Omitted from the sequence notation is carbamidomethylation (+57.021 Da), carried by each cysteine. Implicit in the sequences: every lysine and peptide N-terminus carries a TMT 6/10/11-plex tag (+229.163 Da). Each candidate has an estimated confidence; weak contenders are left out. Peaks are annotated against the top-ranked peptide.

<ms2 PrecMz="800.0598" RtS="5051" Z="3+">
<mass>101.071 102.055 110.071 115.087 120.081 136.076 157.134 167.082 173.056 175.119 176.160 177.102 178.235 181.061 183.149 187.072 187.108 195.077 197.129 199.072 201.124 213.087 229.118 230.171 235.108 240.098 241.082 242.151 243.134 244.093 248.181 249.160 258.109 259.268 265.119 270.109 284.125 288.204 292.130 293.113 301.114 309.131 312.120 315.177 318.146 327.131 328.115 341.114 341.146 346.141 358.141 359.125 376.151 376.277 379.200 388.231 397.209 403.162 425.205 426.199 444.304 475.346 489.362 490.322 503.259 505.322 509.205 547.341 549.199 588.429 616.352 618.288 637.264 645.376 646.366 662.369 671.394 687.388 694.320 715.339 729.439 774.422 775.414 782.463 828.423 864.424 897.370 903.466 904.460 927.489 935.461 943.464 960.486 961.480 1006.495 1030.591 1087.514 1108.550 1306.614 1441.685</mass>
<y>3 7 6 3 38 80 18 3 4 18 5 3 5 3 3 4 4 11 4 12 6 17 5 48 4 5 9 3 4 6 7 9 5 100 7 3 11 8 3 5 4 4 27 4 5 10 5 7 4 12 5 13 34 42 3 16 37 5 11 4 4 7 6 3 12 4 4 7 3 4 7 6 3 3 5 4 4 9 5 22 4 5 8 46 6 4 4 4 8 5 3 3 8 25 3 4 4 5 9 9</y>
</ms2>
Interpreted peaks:
- y1 +R, 175.119
- y4 +VGG, 388.231
- y5 +D, 503.259
- y6 +D, 618.288
- y7 +P, 715.339
- y8 +I, 828.423
- y9 +V, 927.489
- b2 +TL, 444.304
- b4 +SN(+0.98), 646.366
- b5 +E, 775.414
- b6 +E, 904.460
- b7 +G, 961.480
- b8 +F, 1108.550
- b7-H2O, 943.464
- b10-H2O, 1306.614
- immonium E, 102.055
- immonium F, 120.081
- whole tag, 230.171
Best match: TLSN(+0.98)EEGFESFVIPDDVGGR
Confidence: strong, 85%
Modifications: deamidation on N4
Elemental formula: C102[13C]4H161N24[15N]O38
Theoretical neutral mass: 2397.1539 Da
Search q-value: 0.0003
Source protein: Glucose-6-phosphate isomerase (pgi, P80860)
Protein positions: 188-207
Observed mass: 2397.158 Da
Order taken from the database: T1-L2, S3-N4, E9-F11, V17-G19

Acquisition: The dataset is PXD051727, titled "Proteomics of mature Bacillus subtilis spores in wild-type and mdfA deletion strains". Sample: Bacillus subtilis PY79. Sample conditions: strain: PY79; material: mature spores; extract: high pH reversed-phase peptide fraction; fraction: 1. Proteolysis: trypsin. Spectra from Orbitrap Fusion.